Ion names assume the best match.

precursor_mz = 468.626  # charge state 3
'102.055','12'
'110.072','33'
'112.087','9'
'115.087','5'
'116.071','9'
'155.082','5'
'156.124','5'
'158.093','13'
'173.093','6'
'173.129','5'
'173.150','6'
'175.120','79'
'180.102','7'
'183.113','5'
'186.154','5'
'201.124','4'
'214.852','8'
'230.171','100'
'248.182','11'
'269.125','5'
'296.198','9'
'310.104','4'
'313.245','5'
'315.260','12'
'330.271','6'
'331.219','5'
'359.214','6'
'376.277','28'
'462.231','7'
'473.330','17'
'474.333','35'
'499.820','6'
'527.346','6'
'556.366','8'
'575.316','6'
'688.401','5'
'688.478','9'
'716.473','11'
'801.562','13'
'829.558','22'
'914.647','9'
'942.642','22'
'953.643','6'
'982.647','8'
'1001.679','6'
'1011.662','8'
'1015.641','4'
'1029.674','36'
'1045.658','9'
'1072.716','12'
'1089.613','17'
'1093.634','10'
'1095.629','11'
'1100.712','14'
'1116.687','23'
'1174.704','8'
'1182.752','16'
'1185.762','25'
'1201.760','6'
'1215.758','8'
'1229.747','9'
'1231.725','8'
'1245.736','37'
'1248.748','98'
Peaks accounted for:
m/z 175.120: y1+ +R
m/z 462.231: y4+ +SAE
m/z 575.316: y5+ +L
m/z 688.401: y6+ +L
m/z 1045.658: y7+ +K[TMT6plex]
m/z 359.214: b1+ +[TMT6plex]-E
m/z 716.473: b2+ +K[TMT6plex]
m/z 829.558: b3+ +L
m/z 942.642: b4+ +L
m/z 1029.674: b5+ +S
m/z 1100.712: b6+ +A
m/z 1229.747: b7+ +E
m/z 158.093: y1-NH3+
m/z 1011.662: b5-H2O+
m/z 331.219: a1+
m/z 688.478: a2+
m/z 801.562: a3+
m/z 914.647: a4+
m/z 1001.679: a5+
m/z 1072.716: a6+
m/z 1201.760: a7+
m/z 102.055: Imm-E
m/z 112.087: Imm-R-NH3
m/z 230.171: cleaved tag
Rank 1: [TMT6plex]-EK[TMT6plex]LLSAER
Reliability: almost certain
Molecular formula: C56[13C]8H112N14[15N]2O18
Monoisotopic mass: 1402.8550 Da
Explained intensity: 45%
Neutral mass: 1402.856 Da
Stretches of unproven order: none

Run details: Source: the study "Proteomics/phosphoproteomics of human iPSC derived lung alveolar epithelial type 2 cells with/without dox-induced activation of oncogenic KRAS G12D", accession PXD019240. The sample was obtained from Homo sapiens. The sample: strain: iPSC line with NKX2-1 GFP and SFTPC tdTomato reporters; material: iPSC-derived alveolar epithelial type 2 cells; genotype: doxycycline-inducible KRAS G12D in AAVS1; extract: whole proteome; tmt mix: doxycycline vs vehicle. Digestion enzyme: trypsin. Measured on Q Exactive HF-X. Fragment m/z values are singly charged equivalents where a charge could be assigned, and as recorded otherwise.